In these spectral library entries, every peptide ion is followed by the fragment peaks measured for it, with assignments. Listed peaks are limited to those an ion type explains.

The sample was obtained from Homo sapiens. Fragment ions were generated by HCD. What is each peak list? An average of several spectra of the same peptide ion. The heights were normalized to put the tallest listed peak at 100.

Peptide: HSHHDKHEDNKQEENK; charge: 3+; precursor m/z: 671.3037
147.1128, int 19 <y1+>
197.1033, int 12 <a2+>
207.0876, int 6 <b2-H2O+>
225.0983, int 100 <b2+>
243.1454, int 4 <y2-H2O+>
244.1291, int 13 <y2-NH3+>
253.0933, int 13 <int(HD)>
261.1556, int 49 <y2+>
267.1092, int 4 <int(HE)>
275.1248, int 15 <int(HH)>
344.1468, int 15 <b3-H2O+>
362.1568, int 12 <b3+>
372.1881, int 11 <y3-H2O+>
381.1883, int 8 <int(HDK)>
390.1507, int 14 <int(HHD)>
390.2002, int 6 <y3+>
431.1970, int 16 <b7-H2O++>
445.2225, int 4 <y7++>
471.2203, int 3 <a4+>
477.1833, int 6 <int(SHHD)>
499.2156, int 8 <b4+>
504.7230, int 9 <b8++>
519.2415, int 14 <y4+>
553.2319, int 4 <b9-H2O++>
562.2362, int 11 <b9++>
596.2330, int 14 <b5-H2O+>
614.2434, int 41 <b5+>
625.6163, int 6 <y15+++>
627.2773, int 12 <y10-NH3++>
629.2850, int 8 <y5-H2O+>
630.2768, int 6 <y5-NH3+>
635.7859, int 31 <y10++>
647.2971, int 14 <y5+>
665.2993, int 42 <precursor-H2O+++>
665.6325, int 60 <precursor-NH3+++>
683.3055, int 4 <b11++>
691.3194, int 4 <y11-NH3++>
699.8319, int 26 <y11++>
724.3263, int 9 <b6-H2O+>
738.3302, int 4 <b12-H2O++>
742.3366, int 15 <b6+>
757.3465, int 5 <y12++>
775.3922, int 4 <y6+>
817.3644, int 7 <y13-NH3++>
825.8756, int 23 <y13++>
861.3808, int 4 <b7-H2O+>
867.8692, int 6 <b14-NH3++>
872.4072, int 4 <y7-NH3+>
876.3730, int 14 <b14++>
885.8960, int 8 <y14-NH3++>
889.4350, int 23 <y7+>
894.4043, int 25 <y14++>
924.8868, int 4 <b15-NH3++>
929.4103, int 4 <y15-NH3++>
933.3982, int 4 <b15++>
933.8961, int 9 <b15++ isotope>
937.9213, int 16 <y15++>
1004.4603, int 21 <y8+>
1123.4659, int 3 <b9+>
1133.5022, int 20 <y9+>
1270.5626, int 7 <y10+>
Estimated confidence: high, 99%